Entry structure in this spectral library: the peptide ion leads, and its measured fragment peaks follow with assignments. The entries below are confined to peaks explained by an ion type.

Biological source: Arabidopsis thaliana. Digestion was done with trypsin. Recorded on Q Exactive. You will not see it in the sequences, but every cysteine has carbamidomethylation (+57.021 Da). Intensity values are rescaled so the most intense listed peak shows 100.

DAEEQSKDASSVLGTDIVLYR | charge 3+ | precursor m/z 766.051
451.270 / 6 (y(3)+), 487.709 / 4 (b(9)++), 522.222 / 3 (b(10)-H2O++), 550.338 / 10 (y(4)+), 565.731 / 4 (b(11)-H2O++), 615.270 / 3 (b(12)-H2O++), 663.422 / 18 (y(5)+), 778.452 / 12 (y(6)+), 879.498 / 17 (y(7)+), 903.376 / 9 (b(8)+),
918.507 / 15 (y(8)-H2O+), 936.518 / 100 (y(8)+), 974.410 / 9 (b(9)+), 1043.427 / 7 (b(10)-H2O+), 1049.603 / 45 (y(9)+), 1061.442 / 5 (b(10)+), 1130.463 / 30 (b(11)-H2O+), 1148.465 / 13 (b(11)+), 1229.526 / 10 (b(12)-H2O+), 1247.541 / 16 (b(12)+)
Probability correct: 0.99

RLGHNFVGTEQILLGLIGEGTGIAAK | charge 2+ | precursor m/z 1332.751
725.388 / 5 (b(6)+), 733.396 / 11 (b(13)++), 746.401 / 5 (y(8)+), 789.948 / 6 (b(14)++), 803.426 / 24 (y(9)+), 818.456 / 27 (b(15)++), 824.455 / 11 (b(7)+), 874.997 / 16 (b(16)++), 916.512 / 12 (y(10)+), 931.543 / 4 (b(17)++),
1024.577 / 5 (b(19)++), 1053.080 / 4 (b(20)++), 1086.620 / 18 (y(12)+), 1111.573 / 12 (b(10)+), 1123.104 / 11 (b(22)-H2O++), 1132.116 / 20 (b(22)++), 1188.664 / 18 (b(23)++), 1199.706 / 11 (y(13)+), 1224.181 / 25 (b(24)++), 1239.616 / 8 (b(11)+),
1259.692 / 15 (b(25)++), 1312.786 / 12 (y(14)+), 1323.738 / 100 (precursor-H2O++), 1352.705 / 19 (b(12)+), 1465.805 / 30 (b(13)+), 1550.884 / 28 (a(14)+), 1578.876 / 70 (b(14)+), 1635.901 / 19 (b(15)+), 1720.985 / 20 (a(16)+), 1748.992 / 48 (b(16)+),
1834.077 / 41 (a(17)+), 1862.064 / 92 (b(17)+), 1919.080 / 21 (b(18)+), 2048.129 / 68 (b(19)+)
Probability correct: 0.99

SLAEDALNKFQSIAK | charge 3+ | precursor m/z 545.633
560.327 / 9 (y(10)++), 617.842 / 16 (y(11)++), 682.364 / 25 (y(12)++), 693.394 / 14 (y(6)+), 709.368 / 14 (b(13)++), 717.885 / 100 (y(13)++), 935.535 / 32 (y(8)+), 1048.628 / 13 (y(9)+), 1119.670 / 13 (y(10)+)
Probability correct: 0.99

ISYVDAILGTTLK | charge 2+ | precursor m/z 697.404
519.310 / 27 (y(5)+), 632.401 / 30 (y(6)+), 649.323 / 5 (b(6)+), 745.482 / 20 (y(7)+), 816.524 / 25 (y(8)+), 931.549 / 100 (y(9)+), 1030.617 / 59 (y(10)+), 1193.682 / 34 (y(11)+), 1280.717 / 51 (y(12)+)
Probability correct: 0.99